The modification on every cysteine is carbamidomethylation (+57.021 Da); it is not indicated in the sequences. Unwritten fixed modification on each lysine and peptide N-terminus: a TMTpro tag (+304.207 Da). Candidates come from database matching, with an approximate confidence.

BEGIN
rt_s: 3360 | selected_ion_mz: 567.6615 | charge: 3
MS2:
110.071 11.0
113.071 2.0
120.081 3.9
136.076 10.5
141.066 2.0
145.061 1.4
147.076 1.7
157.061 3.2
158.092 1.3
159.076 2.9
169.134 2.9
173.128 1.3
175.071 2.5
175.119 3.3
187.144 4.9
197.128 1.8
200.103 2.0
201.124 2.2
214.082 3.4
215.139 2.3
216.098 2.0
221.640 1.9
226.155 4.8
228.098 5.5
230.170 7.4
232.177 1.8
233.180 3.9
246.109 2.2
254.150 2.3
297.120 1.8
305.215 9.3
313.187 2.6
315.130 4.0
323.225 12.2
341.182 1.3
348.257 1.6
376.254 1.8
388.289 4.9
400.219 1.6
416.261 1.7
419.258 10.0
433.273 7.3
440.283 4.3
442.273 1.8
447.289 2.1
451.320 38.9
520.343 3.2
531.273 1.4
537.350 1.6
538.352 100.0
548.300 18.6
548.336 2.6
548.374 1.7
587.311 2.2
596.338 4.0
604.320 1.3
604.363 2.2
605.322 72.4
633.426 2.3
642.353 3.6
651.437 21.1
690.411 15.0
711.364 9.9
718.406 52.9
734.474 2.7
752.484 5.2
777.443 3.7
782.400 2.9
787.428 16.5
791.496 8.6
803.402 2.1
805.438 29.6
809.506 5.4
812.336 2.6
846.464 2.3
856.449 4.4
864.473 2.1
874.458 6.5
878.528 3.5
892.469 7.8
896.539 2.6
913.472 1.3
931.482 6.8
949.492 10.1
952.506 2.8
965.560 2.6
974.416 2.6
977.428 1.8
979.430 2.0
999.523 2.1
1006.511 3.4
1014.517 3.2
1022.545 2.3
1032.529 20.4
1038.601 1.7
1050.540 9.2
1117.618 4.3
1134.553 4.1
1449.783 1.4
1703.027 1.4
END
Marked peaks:
451.320  y1 +K
538.352  y2 +S
651.437  y3 +L
752.484  y4 +T
809.506  y5 +G
896.539  y6 +S
419.258  b1 +N
548.300  b2 +E
605.322  b3 +G
718.406  b4 +L
805.438  b5 +S
892.469  b6 +S
949.492  b7 +G
1050.540  b8 +T
520.343  y2-H2O
633.426  y3-H2O
734.474  y4-H2O
791.496  y5-H2O
878.528  y6-H2O
965.560  y7-H2O
531.273  b2-NH3
587.311  b3-H2O
787.428  b5-H2O
874.458  b6-H2O
931.482  b7-H2O
1032.529  b8-H2O
690.411  a4
777.443  a5
864.473  a6
1022.545  a8
141.066  internal-GT-H2O
145.061  internal-SG
147.076  internal-SS-CO
157.061  internal-SS-H2O
159.076  internal-GT
173.128  internal-LS-CO
175.071  internal-SS
187.144  internal-TL-CO
197.128  internal-TL-H2O
201.124  internal-LS
215.139  internal-TL
228.098  internal-SGT-H2O
246.109  internal-SGT
305.215  intact tag
Candidate peptides:
- NEGLSSGTLSK	99%
Modifications: only the fixed ones; Molecular formula: C60[13C]14H127N15[15N]4O25; Monoisotopic mass: 1699.9602 Da; Share of listed intensity explained: 74%; Bonds covered: 10 of 10; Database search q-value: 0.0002; Protein match: Triple functional domain protein (Trio, F1M0Z1); Position in protein: 1836-1846; Organism: Rattus norvegicus

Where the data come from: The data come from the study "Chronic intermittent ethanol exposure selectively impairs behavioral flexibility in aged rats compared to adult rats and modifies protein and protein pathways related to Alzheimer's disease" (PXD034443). This one is from Rattus norvegicus. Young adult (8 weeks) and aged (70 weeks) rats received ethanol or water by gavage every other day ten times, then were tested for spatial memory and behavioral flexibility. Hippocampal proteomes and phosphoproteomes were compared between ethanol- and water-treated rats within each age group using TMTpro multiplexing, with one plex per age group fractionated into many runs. Recorded for this sample: material: hippocampus; time: young adult (8 weeks old at start); tmt mix: ethanol gavage and water gavage rats; fraction: 2. Protein cleavage by trypsin. MS/MS acquired on Q Exactive HF.